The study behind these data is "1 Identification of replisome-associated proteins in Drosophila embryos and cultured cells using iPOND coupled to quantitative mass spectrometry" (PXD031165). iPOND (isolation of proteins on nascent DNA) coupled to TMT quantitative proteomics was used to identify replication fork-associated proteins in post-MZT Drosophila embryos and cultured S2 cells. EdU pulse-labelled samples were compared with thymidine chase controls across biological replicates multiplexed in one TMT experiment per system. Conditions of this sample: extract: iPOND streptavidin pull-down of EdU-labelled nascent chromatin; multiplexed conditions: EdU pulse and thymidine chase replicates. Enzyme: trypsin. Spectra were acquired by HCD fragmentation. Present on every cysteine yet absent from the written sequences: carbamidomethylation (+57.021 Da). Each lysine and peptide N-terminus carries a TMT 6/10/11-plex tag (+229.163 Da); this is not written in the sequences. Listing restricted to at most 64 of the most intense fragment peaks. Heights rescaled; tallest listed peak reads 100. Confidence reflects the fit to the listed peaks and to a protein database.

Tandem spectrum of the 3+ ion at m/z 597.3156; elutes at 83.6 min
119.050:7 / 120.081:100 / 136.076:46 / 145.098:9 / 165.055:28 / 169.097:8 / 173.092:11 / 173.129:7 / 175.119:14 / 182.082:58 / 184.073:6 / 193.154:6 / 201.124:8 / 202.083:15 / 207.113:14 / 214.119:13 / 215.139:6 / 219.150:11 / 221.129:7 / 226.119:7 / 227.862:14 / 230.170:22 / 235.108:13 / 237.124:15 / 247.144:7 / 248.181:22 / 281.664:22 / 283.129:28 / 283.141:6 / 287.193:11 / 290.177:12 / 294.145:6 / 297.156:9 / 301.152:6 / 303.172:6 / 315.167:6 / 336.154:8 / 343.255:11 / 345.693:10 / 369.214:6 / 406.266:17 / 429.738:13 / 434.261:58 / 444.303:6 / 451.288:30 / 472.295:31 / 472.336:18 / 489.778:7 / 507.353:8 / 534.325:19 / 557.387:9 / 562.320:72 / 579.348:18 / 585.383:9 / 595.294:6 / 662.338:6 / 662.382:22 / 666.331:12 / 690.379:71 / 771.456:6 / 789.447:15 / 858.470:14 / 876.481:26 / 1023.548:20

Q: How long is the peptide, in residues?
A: Peptide length = 14 residues.

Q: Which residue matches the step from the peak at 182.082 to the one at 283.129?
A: Spacing 101.047 -> threonine (T), residue mass 101.048.

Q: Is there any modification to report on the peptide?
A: None to report.

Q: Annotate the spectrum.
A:
120.08	imm F
136.08	imm Y
145.10	int. AT-CO
173.09	int. AT
173.13	int. SI-CO
182.08	y1
184.07	int. NS-H2O
201.12	int. SI
202.08	int. NS
207.11	int. SF-CO
214.12	int. VN
219.15	int. FV-CO
230.17	tag ion
235.11	int. SF
247.14	int. FV
283.13	y2
283.14	int. VNS-H2O
287.19	b1
297.16	int. QVS-H2O
301.15	int. VNS
315.17	int. QVS
336.15	y3-H2O
406.27	a2
434.26	b2
534.33	a3
562.32	b3
662.38	a4
690.38	b4
789.45	b5
858.47	b6-H2O
876.48	b6
1023.55	b7

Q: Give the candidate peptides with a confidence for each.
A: GFQQVSFVNSIATY (prob. 0.99)

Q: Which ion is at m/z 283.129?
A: Peak m/z 283.129 -> y2: the last 2 residues (TY), charge 1+.

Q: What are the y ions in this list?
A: y1 and y2.

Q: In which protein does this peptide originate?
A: DNA topoisomerase 2 (Top2, P15348), residues 288 to 301.